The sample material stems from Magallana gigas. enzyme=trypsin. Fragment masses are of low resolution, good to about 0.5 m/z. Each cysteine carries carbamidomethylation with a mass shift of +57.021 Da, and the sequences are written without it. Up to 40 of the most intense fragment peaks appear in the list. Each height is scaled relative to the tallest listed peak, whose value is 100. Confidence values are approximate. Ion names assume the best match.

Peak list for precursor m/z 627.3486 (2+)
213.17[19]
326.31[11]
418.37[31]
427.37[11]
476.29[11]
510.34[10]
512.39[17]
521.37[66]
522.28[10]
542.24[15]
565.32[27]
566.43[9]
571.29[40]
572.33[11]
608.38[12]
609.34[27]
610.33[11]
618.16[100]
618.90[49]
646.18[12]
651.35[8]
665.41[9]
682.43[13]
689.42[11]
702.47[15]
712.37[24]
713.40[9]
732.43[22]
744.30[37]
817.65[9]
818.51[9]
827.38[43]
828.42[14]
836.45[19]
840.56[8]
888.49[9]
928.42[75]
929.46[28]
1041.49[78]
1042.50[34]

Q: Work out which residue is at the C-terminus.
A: R = arginine.

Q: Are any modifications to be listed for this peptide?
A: None.

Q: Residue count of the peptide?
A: A total of 11 residues.

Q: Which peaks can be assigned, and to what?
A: 418.37 is y4, 565.32 is y5, 712.37 is y6, 827.38 is y7, 928.42 is y8, 1041.49 is y9, 521.37 is y9++, 213.17 is b2, 326.31 is b3, 427.37 is b4, 542.24 is b5, 689.42 is b6, 836.45 is b7, 512.39 is y9-H2O++, 618.16 is prec-H2O++, 566.43 is y5 isotope, 713.40 is y6 isotope, 828.42 is y7 isotope, 929.46 is y8 isotope, 1042.50 is y9 isotope

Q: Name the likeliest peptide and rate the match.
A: VLLTDFFGSVR (99%)

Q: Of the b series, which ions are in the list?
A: b2, b3, b4, b5, b6 and b7.